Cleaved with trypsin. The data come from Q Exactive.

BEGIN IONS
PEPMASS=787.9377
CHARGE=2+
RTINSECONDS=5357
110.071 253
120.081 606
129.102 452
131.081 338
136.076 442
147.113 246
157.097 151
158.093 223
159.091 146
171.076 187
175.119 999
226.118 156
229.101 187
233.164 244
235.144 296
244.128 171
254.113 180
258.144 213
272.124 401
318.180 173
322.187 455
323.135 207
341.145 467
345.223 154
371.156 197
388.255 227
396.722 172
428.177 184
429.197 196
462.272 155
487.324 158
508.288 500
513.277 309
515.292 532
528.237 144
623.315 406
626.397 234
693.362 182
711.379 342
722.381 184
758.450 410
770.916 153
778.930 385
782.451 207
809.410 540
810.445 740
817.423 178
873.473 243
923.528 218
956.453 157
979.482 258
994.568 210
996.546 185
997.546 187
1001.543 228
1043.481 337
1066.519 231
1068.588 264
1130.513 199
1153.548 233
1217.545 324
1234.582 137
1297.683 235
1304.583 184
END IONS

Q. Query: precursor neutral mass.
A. The m/z less the proton mass (1.00728), all multiplied by 2, is 1573.861 Da.

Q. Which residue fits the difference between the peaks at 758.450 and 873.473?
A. The residue matching the gap of 115.023 is aspartate (D), residue mass 115.027.

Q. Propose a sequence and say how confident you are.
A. IFGIDRDAITQAVR - confident

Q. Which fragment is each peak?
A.
- y(1), 175.119
- imm F, 120.081
- y(9)++, 515.292
- y(7), 758.450
- parent-H2O++, 778.930
- a(2), 233.164
- y(8), 873.473
- y(12)-NH3, 1297.683
- b(9), 1001.543
- y(1)-NH3, 158.093
- y(13)-H2O++, 722.381
- b(7), 817.423
- b(3), 318.180
- y(3), 345.223

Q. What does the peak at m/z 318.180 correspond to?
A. The peak at m/z 318.180 comes from b(3), that is, the first 3 residues (IFG), charge 1+.

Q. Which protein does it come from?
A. transketolase (A0A8C4HC20), residues 621 to 634; the same sequence is also encoded elsewhere (other genes: 6).